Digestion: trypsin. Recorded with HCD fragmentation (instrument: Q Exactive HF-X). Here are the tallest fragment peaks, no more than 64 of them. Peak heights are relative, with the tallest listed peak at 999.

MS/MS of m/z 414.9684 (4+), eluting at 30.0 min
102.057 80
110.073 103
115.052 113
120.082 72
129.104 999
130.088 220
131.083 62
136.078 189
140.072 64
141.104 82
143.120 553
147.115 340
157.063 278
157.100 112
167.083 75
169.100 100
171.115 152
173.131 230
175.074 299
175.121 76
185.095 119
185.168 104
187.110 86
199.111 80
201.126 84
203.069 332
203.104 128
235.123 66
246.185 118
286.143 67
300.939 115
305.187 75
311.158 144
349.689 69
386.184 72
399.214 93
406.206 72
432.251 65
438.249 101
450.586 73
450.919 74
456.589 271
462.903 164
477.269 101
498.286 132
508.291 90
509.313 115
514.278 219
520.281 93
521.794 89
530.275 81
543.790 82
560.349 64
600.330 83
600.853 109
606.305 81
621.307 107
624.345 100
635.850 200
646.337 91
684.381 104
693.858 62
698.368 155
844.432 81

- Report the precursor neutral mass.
  Subtract 1.00728 from the m/z and multiply the result by 4: 1655.844 Da.

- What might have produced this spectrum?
  SDSPALNKGYN(deam)SFKK
Estimated confidence: confident, 98%

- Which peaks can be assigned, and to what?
  147.115 = y1 +K, 509.313 = y4 +SFK, 624.345 = y5 +N(deam), 844.432 = y7 +GY, 543.790 = y9^2 +NK, 600.330 = y10^2 +L, 635.850 = y11^2 +A, 684.381 = y12^2 +P, 456.589 = y12^3, 203.069 = b2 +SD, 129.104 = y1-H2O, 130.088 = y1-NH3, 175.074 = a2, 120.082 = imm F, 136.078 = imm Y

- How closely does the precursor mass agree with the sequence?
  Calculated m/z: 414.9612; error: +17.5 ppm.